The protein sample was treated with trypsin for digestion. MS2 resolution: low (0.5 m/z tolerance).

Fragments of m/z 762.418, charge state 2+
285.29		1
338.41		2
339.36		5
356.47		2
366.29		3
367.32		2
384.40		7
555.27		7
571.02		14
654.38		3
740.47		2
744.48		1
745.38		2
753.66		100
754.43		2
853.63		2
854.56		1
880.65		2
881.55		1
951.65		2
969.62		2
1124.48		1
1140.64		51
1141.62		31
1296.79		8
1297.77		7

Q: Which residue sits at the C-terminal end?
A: It is lysine (K).

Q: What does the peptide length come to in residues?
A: The peptide is 13 residues long.

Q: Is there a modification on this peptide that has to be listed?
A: No, nothing to report.

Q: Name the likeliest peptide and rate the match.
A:
#1 QVGVPYILVYMNK: 99%

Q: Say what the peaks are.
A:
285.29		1 b3
338.41		2 unknown
339.36		5 unknown
356.47		2 unknown
366.29		3 b4-H2O
367.32		2 unknown
384.40		7 unknown
555.27		7 y4
571.02		14 y9 2+
654.38		3 y5
740.47		2 b7-NH3
744.48		1 unknown
745.38		2 unknown
753.66		100 prec-H2O 2+
754.43		2 unknown
853.63		2 unknown
854.56		1 unknown
880.65		2 unknown
881.55		1 unknown
951.65		2 b9-H2O
969.62		2 b9
1124.48		1 unknown
1140.64		51 y9
1141.62		31 y9 isotope
1296.79		8 y11
1297.77		7 y11 isotope